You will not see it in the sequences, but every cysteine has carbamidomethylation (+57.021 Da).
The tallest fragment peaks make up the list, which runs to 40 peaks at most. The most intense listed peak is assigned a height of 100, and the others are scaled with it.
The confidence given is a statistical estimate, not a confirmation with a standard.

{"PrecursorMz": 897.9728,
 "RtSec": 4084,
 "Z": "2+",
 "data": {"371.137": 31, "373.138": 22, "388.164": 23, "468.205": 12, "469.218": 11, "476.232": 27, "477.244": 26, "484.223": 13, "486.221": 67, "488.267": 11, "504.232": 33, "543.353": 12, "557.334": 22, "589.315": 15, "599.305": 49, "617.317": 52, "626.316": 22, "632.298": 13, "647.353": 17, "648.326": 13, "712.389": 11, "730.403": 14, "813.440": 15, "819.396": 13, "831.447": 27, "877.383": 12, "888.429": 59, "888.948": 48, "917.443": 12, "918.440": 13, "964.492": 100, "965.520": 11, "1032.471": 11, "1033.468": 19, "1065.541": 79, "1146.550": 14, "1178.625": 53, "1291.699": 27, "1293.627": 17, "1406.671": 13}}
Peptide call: ESSSIIITPGYGLCVAK (90%)
Molecular formula: C79H131N19O26S; Intensity explained: 63%; Cleavages seen: 6 of 16; Measured neutral mass: 1793.931 Da
Annotation:
- 373.138: b4-H2O
- 476.232: a5
- 477.244: y4
- 486.221: b5-H2O
- 504.232: b5
- 599.305: b6-H2O
- 617.317: b6
- 647.353: y6
- 712.389: b7-H2O
- 730.403: b7
- 813.440: b8-H2O
- 831.447: b8
- 888.948: precursor-H2O++
- 964.492: y9
- 1065.541: y10
- 1178.625: y11
- 1291.699: y12

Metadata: Sample origin: Adineta vaga. The sample: material: whole animal soluble protein extract. Proteolysis: trypsin. Acquisition instrument: timsTOF Pro.